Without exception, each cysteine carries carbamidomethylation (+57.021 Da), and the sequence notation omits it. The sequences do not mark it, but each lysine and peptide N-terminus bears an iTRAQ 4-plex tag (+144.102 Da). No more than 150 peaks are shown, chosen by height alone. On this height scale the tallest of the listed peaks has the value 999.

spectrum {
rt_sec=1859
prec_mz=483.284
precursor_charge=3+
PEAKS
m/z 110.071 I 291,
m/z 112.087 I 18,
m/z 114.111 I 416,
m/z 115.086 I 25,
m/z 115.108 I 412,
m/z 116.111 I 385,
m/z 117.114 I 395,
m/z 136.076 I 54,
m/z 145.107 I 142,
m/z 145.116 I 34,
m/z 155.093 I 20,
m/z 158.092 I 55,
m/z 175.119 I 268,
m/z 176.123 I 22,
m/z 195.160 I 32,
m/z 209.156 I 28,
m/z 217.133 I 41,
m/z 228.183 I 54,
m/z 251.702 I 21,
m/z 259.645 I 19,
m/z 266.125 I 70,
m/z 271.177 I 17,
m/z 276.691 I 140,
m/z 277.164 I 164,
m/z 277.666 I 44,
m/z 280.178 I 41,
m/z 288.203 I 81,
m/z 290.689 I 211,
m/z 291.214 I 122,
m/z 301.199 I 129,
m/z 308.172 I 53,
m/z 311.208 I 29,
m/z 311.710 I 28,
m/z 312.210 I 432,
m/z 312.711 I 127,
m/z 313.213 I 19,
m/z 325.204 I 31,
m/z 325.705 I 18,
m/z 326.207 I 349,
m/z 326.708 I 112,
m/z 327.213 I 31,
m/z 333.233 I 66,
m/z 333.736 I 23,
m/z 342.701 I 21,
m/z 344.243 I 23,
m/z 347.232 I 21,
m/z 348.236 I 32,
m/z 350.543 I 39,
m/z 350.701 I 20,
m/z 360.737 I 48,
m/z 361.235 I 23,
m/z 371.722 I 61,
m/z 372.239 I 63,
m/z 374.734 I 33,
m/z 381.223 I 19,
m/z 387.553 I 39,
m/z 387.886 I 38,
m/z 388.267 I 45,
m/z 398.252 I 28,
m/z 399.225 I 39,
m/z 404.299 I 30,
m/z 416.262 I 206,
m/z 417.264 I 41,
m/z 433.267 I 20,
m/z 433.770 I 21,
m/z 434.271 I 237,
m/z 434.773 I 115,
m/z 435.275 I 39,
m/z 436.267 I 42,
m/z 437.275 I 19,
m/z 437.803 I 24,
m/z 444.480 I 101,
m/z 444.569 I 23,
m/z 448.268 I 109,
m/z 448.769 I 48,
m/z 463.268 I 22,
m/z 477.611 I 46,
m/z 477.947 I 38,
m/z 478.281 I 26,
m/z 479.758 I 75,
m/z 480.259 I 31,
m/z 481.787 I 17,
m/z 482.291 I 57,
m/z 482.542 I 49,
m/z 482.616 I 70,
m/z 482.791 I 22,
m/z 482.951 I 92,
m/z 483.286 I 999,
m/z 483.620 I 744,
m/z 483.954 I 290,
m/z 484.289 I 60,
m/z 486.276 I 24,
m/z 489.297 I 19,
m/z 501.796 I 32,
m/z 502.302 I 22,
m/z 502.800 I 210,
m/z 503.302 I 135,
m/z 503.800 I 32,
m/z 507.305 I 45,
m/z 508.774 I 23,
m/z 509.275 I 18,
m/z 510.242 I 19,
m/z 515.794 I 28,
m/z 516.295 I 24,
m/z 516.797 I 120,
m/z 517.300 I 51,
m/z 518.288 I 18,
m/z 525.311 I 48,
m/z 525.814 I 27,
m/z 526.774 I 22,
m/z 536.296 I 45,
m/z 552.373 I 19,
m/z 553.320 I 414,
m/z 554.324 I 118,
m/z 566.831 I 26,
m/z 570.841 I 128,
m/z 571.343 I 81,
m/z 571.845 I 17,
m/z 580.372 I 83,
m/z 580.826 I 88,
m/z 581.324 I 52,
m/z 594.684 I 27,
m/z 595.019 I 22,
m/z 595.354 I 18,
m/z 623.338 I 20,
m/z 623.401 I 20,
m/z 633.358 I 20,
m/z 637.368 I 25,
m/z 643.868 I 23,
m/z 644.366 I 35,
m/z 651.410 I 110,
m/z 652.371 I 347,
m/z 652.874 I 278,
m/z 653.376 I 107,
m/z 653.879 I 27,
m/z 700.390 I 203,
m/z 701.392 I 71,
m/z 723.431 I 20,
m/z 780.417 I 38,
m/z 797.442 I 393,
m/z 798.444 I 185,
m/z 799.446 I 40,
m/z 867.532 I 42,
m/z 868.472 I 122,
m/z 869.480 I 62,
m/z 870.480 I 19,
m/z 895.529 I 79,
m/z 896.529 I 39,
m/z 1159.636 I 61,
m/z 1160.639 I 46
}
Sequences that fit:
#1 YKAPFHQLR	99%
Modifications: only the fixed ones
Explained intensity: 64%
Neutral mass: 1446.830 Da
Residues the ladder does not order: none
Ion assignments: 110.071 = immonium H | 112.087 = immonium R-NH3 | 114.111 = reporter ion | 115.108 = reporter ion | 116.111 = reporter ion | 117.114 = reporter ion | 136.076 = immonium Y | 158.092 = y1-NH3+ | 175.119 = y1+ | 176.123 = y1+ isotope | 266.125 = int HQ | 271.177 = y2-NH3+ | 277.164 = y4++ | 277.666 = y4++ isotope | 280.178 = a1+ | 288.203 = y2+ | 290.689 = b2++ | 308.172 = b1+ | 326.207 = b3++ | 326.708 = b3++ isotope | 327.213 = b3++ 2nd isotope | 344.243 = int KA | 350.701 = y5++ | 374.734 = b4++ | 398.252 = y3-H2O+ | 399.225 = y6++ | 416.262 = y3+ | 417.264 = y3+ isotope | 448.268 = b5++ | 448.769 = b5++ isotope | 477.611 = parent-NH3+++ | 477.947 = parent-NH3+++ isotope | 478.281 = parent-NH3+++ 2nd isotope | 483.286 = parent+++ | 483.620 = parent+++ isotope | 483.954 = parent+++ 2nd isotope | 484.289 = parent+++ 3rd isotope | 510.242 = int PFHQ | 516.797 = b6++ | 517.300 = b6++ isotope | 536.296 = y4-NH3+ | 552.373 = a2+ | 553.320 = y4+ | 554.324 = y4+ isotope | 570.841 = y8++ | 571.343 = y8++ isotope | 571.845 = y8++ 2nd isotope | 580.372 = b2+ | 580.826 = b7++ | 581.324 = b7++ isotope | 637.368 = b8++ | 651.410 = b3+ | 700.390 = y5+ | 701.392 = y5+ isotope | 780.417 = y6-NH3+ | 797.442 = y6+ | 798.444 = y6+ isotope | 799.446 = y6+ 2nd isotope | 867.532 = a5+ | 868.472 = y7+ | 869.480 = y7+ isotope | 870.480 = y7+ 2nd isotope | 895.529 = b5+ | 896.529 = b5+ isotope

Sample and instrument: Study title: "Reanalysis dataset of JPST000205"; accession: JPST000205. The sample comes from Homo sapiens. Recorded for this sample: strain: HCT116; material: cells; health: colorectal cancer; itraq mix: metastatic clone (116, 117) vs non-metastatic parent clone (114, 115). The protease used was trypsin. Instrument | LTQ Orbitrap Velos.